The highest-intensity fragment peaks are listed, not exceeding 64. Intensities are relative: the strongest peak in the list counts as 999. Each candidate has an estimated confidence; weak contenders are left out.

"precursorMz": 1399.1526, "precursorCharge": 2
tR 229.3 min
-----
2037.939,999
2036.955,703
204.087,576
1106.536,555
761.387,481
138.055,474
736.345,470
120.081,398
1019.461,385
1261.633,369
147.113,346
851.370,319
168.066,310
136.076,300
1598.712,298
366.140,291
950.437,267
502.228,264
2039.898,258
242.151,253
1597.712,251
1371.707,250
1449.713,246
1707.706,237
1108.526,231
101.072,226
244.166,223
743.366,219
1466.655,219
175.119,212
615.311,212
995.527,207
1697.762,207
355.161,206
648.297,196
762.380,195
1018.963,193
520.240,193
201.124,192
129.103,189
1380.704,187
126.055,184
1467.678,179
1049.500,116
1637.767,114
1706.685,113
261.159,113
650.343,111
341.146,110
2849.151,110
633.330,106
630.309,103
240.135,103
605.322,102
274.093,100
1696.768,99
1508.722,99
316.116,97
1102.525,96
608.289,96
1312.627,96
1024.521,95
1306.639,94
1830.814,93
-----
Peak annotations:
mz,ion
147.113,y1 +K
244.166,y2 +P
608.289,y5 +GC(cam)F
736.345,y6 +Q
851.370,y7 +D
950.437,y8 +V
1049.500,y9 +V
1106.536,y10 +G
1306.639,y12 +SI
1466.655,y13 +C(cam)
1597.712,y14 +M
1696.768,y15 +V
2036.955,y18 +PQD
1018.963,y18 2+
261.159,b2 +IF
520.240,b5 +DGS
633.330,b6 +L
761.387,b7 +Q
129.103,y1-H2O
502.228,b5-H2O
615.311,b6-H2O
743.366,b7-H2O
1830.814,b17-NH3
341.146,PQD internal
101.072,imm(Q)
120.081,imm(F)
1019.461,y18 2+ isotope
1598.712,y14 isotope
What it could be:
  IFDGSLQPQDVMC(cam)SIGVVDQGC(cam)FPK (confidence 0.99)
Chemical formula: C121H189N31O39S3; Calculated mass: 2796.2921 Da; Share of listed intensity explained: 47%; Cleavages seen: 16 of 24; Protein match: Rho GTPase-activating protein 29 (ARHGAP29, Q52LW3); Protein positions: 885-909; Protein's organism: Homo sapiens; Neutral mass: 2796.291 Da

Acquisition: Sample organism: Homo sapiens. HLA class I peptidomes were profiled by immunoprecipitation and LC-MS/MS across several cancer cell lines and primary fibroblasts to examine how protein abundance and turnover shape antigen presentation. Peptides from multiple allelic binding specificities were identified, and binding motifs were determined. Sample conditions: material: cells; extract: HLA class I bound peptides (immunoprecipitation); fraction: SCX fraction 1. Ion dissociation was performed by HCD.